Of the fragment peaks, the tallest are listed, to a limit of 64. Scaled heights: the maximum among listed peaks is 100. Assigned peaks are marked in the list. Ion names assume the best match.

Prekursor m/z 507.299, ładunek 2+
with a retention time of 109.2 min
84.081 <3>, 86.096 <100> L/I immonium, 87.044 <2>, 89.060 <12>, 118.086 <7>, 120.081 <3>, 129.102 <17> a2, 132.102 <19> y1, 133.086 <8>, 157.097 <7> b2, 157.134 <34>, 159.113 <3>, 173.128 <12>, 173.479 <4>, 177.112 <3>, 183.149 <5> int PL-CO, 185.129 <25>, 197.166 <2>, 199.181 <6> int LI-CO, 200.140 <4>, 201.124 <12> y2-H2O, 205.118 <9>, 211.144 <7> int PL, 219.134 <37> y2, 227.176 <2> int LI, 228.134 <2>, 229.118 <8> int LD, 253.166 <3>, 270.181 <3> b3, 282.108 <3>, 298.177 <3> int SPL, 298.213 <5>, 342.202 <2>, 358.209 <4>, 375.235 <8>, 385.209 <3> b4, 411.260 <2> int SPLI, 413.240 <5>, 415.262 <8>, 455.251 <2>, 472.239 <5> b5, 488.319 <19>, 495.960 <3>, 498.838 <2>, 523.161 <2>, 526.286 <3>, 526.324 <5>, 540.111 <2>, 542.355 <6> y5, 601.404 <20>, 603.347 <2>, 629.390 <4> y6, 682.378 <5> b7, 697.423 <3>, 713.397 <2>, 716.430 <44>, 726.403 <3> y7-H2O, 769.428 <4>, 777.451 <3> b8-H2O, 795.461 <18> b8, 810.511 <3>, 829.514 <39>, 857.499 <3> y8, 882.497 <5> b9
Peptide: GVLDSPLISL
Reliability: very strong, 99%
Not ruled out: none found
Explained intensity: 46%; Bond coverage: 7 of 9; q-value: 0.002; Neutral mass: 1012.583 Da
Probably mixed in: ALLDIIRSL [z=2] - b2 185.129, b3 298.213, y3 375.235, b4 413.240, y4 488.319, b5 526.324, y5 601.404, y6 716.430, y7 829.514

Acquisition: Sample species: Homo sapiens. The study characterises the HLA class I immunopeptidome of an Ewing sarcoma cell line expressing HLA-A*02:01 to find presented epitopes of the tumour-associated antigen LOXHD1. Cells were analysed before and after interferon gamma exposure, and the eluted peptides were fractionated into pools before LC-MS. HLA-I complexes from SK-N-MC/HLA-A*02:01 cells were immunoprecipitated (bb7.2 then w6/32) and acid-eluted. Peptides were fractionated on monolithic C18 RP-HPLC into pools, then analysed label-free on an Orbitrap Fusion. The sample: run type: fraction series; strain: SK-N-MC expressing HLA-A*02:01; material: cells; health: Ewing sarcoma; treatment: interferon gamma; dose: 100 IU/mL; time: 24 h; extract: HLA class I peptides (bb7.2 immunoprecipitation); fraction: 6. These peptides were analyzed without prior protease digestion. Setup: Orbitrap Fusion, HCD.